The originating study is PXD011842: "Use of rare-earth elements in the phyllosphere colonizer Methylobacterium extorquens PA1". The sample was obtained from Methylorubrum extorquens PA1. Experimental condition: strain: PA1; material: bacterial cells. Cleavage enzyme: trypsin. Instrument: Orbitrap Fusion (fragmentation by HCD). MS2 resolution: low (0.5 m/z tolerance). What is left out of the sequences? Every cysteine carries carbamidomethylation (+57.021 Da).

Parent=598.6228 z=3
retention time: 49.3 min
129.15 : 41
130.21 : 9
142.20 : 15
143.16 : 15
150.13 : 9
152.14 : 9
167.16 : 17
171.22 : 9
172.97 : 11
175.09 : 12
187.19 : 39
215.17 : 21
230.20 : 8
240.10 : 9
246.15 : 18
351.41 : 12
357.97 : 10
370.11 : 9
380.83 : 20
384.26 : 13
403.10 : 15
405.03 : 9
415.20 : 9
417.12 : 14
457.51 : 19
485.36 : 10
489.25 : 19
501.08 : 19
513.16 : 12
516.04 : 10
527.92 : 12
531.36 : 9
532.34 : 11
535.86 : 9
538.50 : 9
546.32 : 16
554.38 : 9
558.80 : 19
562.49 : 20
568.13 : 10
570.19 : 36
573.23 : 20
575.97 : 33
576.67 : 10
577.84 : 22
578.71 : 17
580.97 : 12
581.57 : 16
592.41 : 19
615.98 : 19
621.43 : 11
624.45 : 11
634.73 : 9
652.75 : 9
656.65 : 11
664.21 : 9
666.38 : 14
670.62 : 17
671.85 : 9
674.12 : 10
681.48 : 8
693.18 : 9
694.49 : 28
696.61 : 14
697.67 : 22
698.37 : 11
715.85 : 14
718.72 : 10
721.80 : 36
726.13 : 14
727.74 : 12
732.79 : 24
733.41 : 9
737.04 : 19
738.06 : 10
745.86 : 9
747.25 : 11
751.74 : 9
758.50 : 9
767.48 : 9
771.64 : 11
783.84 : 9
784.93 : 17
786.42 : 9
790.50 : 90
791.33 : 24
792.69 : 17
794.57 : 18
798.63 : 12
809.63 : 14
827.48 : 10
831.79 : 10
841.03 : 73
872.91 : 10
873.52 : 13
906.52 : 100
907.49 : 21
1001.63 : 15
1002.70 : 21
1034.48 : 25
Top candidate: ITDADDEKPDATSFLR
Probability: 99%
Formula: C76H120N20O30
Theoretical neutral mass: 1792.8479 Da
Precursor mass error: -0.8 ppm
Matched intensity: 26%
Cleavages seen: 7 of 15
Precursor neutral mass: 1792.847 Da
Stretches of unproven order: D3-A4, D5-E7, P9-D10, A11-L15
Identified fragments:
y8: 906.52
y14^2+: 790.50
y15^2+: 841.03
a2: 187.19
y6: 694.49
y9: 1034.48
y12^2+: 697.67
y8 M+1: 907.49
b2: 215.17
y1: 175.09